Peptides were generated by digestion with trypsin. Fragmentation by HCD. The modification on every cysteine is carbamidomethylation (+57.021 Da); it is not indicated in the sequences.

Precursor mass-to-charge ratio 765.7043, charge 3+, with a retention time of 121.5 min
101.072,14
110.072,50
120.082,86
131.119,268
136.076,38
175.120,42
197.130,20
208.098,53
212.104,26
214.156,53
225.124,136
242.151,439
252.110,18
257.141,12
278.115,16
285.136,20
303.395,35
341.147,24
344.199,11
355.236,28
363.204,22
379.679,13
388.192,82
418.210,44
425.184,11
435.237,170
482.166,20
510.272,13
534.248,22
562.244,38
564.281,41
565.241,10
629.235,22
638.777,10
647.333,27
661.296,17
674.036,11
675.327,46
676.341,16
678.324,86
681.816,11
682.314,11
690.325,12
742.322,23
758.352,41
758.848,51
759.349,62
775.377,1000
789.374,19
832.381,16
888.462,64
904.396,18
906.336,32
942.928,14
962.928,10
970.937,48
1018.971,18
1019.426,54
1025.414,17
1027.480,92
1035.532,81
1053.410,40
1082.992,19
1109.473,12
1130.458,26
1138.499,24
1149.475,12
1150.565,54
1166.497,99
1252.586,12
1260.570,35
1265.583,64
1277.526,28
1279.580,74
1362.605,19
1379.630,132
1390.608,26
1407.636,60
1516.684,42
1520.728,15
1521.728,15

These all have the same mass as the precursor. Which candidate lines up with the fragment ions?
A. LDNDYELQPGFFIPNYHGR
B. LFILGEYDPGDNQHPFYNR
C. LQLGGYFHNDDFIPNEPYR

Option: C; peptide: LQLGGYFHNDDFIPNEPYR.

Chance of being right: 99%
Peak labels: y1+ 175.120; y3+ 435.237; y4+ 564.281; y5+ 678.324; y6+ 775.377; y6++ 388.192; y7+ 888.462; y8+ 1035.532; y9+ 1150.565; y10+ 1265.583; y11+ 1379.630; y11++ 690.325; y12+ 1516.684; y12++ 758.848; y13++ 832.381; y16++ 970.937; y17++ 1027.480; b2+ 242.151; b3+ 355.236; b11+ 1260.570; b12+ 1407.636; b13+ 1520.728; y3-NH3+ 418.210; y5-NH3+ 661.296; y6-NH3+ 758.352; y6-NH3++ 379.679; y11-NH3+ 1362.605; y17-NH3++ 1018.971; y18-NH3++ 1082.992; b2-NH3+ 225.124; b12-NH3+ 1390.608; a2+ 214.156; internal-PN 212.104; internal-HN 252.110; internal-FH-CO 257.141; internal-GGY 278.115; internal-FH 285.136; internal-PNE 341.147; internal-GGYF 425.184; internal-HNDD 482.166; internal-YFHN 562.244; imm Q 101.072; imm H 110.072; imm F 120.082; imm Y 136.076; y12++ iso1 759.349; b13+ iso1 1521.728